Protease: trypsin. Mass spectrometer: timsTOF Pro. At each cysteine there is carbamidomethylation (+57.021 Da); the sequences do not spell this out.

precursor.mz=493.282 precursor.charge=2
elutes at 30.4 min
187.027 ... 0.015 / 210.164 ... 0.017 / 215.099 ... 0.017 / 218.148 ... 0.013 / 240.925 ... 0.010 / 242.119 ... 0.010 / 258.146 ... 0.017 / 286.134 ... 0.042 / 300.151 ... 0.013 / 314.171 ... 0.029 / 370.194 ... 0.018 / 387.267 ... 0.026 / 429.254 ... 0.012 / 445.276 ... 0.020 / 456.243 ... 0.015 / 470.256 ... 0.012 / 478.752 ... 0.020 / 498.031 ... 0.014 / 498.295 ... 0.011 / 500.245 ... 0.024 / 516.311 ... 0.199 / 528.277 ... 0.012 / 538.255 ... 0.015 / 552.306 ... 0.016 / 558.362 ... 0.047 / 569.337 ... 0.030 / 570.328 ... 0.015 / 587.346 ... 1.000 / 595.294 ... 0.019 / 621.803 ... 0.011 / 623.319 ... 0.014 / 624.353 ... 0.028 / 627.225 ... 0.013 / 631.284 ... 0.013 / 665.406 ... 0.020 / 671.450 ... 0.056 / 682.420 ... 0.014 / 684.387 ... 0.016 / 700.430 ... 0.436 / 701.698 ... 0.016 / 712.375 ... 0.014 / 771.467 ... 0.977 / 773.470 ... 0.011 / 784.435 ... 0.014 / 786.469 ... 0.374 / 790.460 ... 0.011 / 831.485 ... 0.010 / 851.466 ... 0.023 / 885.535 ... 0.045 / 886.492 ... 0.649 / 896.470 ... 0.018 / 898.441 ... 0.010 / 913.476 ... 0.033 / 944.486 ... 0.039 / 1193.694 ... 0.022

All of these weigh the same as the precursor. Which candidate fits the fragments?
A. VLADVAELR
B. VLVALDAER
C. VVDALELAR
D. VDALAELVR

D: VDALAELVR.

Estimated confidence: almost certain, 99%
Fragment matches: 215.099 = b(2) | 258.146 = a(3) | 286.134 = b(3) | 300.151 = DAL internal | 314.171 = LAE internal | 387.267 = y(3) | 470.256 = b(5) | 498.295 = y(4)-H2O | 516.311 = y(4) | 569.337 = y(5)-H2O | 587.346 = y(5) | 682.420 = y(6)-H2O | 684.387 = a(7) | 700.430 = y(6) | 712.375 = b(7) | 771.467 = y(7) | 886.492 = y(8)